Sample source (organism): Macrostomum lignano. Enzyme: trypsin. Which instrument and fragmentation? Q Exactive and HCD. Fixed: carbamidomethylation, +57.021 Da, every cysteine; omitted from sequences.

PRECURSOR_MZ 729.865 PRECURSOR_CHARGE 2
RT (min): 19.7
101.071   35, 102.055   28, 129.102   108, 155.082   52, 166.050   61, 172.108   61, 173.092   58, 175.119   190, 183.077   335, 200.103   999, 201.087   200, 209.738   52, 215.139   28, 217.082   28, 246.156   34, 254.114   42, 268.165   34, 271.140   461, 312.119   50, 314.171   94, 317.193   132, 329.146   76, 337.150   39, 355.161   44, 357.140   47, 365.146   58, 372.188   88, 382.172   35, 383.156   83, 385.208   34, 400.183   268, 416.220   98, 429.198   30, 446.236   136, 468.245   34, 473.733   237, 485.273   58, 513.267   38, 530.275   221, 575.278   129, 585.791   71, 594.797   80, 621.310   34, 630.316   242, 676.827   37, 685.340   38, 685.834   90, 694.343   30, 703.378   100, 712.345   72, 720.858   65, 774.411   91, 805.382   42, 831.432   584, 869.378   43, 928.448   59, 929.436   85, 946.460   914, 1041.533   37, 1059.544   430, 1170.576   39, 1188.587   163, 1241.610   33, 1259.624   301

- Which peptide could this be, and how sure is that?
  AQAELN(deam)GAKEEAAR (prob. 99%)

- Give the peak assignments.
  immonium Q 101.071; immonium E 102.055; a2 172.108; internal AE-28 173.092; y1 175.119; b2-17 183.077; b2 200.103; internal AE 201.087; y2 246.156; b3-17 254.114; b3 271.140; internal AEL 314.171; y3 317.193; internal QAE 329.146; a4 372.188; b4-18 382.172; b4-17 383.156; b4 400.183; y8^2+ 416.220; internal AELN(deam) 429.198; y4 446.236; y9^2+ 473.733; a5 485.273; b5 513.267; y10^2+ 530.275; y5 575.278; y11-18^2+ 585.791; y11^2+ 594.797; y12-18^2+ 621.310; y12^2+ 630.316; y13-18^2+ 685.340; y13-17^2+ 685.834; y13^2+ 694.343; y6 703.378; precursor-18^2+ 720.858; y7 774.411; y8 831.432; y9-18 928.448; y9-17 929.436; y9 946.460; y10-18 1041.533; y10 1059.544; y11-18 1170.576; y11 1188.587; y12-18 1241.610; y12 1259.624